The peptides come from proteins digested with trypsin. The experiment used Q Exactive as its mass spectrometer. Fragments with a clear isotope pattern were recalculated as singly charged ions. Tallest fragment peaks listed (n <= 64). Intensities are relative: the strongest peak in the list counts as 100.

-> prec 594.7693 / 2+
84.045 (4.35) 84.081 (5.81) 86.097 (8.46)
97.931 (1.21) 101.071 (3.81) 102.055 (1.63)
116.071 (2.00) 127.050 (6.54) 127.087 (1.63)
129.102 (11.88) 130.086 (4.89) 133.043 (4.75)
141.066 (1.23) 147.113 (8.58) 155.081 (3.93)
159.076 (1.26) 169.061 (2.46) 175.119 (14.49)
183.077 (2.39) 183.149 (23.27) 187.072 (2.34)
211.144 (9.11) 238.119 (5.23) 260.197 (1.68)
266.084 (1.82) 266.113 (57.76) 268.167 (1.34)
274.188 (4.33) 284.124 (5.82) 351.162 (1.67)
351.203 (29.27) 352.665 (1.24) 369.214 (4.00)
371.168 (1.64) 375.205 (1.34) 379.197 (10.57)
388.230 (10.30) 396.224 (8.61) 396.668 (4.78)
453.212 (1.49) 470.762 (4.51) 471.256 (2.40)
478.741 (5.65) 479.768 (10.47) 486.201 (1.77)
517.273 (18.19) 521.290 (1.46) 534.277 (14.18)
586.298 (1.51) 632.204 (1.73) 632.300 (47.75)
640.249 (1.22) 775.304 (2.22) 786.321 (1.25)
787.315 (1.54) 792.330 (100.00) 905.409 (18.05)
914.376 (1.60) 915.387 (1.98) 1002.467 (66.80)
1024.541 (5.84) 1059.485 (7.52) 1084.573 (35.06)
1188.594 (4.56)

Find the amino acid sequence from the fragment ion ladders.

The neutral mass of the precursor (m/z 594.7693, 2+) is 1187.524 Da.

From a start of water plus a proton (19.018), the y ions read from the C-terminal end:
y1 175.119: +156.101 = R
y2 274.188: +99.069 = V
y3 388.230: +114.042 = N
y4 517.273: +129.043 = E
y5 632.300: +115.027 = D
y6 792.330: +160.030 = C(+57.02)
y7 905.409: +113.079 = L/I
y8 1002.467: +97.058 = P
y9 1059.485: +57.018 = G
Subtract the last y ion from the whole peptide (MH+): 129.05 = E

From the N-terminus, the b series, with one proton (1.007) as its origin:
b(n) 187.072: +186.065 = a gap, perhaps W, or A + D, or E + G
b(n) 284.124: +97.052 = P

Record: peptide EGPLC[Carbamidomethyl]DENVR, matched; mass 1187.524 Da, calculated. These steps cannot tell L from I.

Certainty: 0.99
Peak identities: 84.045 immonium E-H2O; 86.097 immonium L/I; 102.055 a1; 127.087 int GP-CO; 133.043 immonium C(cam); 155.081 int GP; 159.076 a2; 169.061 b2-H2O; 175.119 y1; 183.149 int PL-CO; 187.072 b2; 211.144 int PL; 266.113 b3-H2O; 268.167 int GPL; 274.188 y2; 284.124 b3; 379.197 b4-H2O; 388.230 y3; 396.668 y6²⁺; 453.212 y7²⁺; 486.201 int PLC[Carbamidomethyl]D; 517.273 y4; 632.300 y5; 775.304 y6-NH3; 792.330 y6; 905.409 y7; 1002.467 y8; 1059.485 y9